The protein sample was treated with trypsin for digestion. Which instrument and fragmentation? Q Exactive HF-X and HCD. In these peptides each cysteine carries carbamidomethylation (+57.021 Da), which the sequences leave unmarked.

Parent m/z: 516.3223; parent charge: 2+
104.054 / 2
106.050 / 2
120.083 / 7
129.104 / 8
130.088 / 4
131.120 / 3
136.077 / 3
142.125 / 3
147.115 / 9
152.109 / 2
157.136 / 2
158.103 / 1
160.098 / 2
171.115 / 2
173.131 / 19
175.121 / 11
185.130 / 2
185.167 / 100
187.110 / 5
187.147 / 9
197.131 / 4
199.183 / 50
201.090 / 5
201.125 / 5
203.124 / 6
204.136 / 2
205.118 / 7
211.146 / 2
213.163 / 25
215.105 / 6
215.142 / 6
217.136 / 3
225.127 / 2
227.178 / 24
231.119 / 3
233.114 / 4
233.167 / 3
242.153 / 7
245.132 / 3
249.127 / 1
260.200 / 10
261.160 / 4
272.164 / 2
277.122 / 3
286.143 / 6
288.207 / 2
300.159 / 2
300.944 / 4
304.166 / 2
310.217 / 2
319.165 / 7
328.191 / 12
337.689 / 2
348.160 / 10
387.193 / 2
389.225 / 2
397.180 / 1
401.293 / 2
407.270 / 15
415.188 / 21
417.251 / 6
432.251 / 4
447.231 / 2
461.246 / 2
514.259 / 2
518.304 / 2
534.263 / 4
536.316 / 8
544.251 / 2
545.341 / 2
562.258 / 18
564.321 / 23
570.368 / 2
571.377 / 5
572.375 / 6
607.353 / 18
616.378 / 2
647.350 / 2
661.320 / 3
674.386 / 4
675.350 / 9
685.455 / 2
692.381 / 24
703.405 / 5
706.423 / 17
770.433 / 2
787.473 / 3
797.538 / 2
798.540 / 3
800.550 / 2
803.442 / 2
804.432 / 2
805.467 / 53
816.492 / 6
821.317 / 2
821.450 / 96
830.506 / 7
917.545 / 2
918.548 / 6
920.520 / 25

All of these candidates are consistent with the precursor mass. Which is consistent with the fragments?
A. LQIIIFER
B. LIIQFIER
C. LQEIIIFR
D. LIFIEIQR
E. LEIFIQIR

B, peptide LIIQFIER. Tally of matched b and y ions: 5 for A, 8 for B, 3 for C, 5 for D and 4 for E.

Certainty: 99%
Annotation: {"175.12": "y1 +R", "304.17": "y2 +E", "417.25": "y3 +I", "564.32": "y4 +F", "692.38": "y5 +Q", "805.47": "y6 +I", "918.55": "y7 +I", "227.18": "b2 +LI", "675.35": "y5-NH3", "337.69": "y5-H2O^2", "199.18": "a2", "389.23": "int IQF", "120.08": "F immonium"}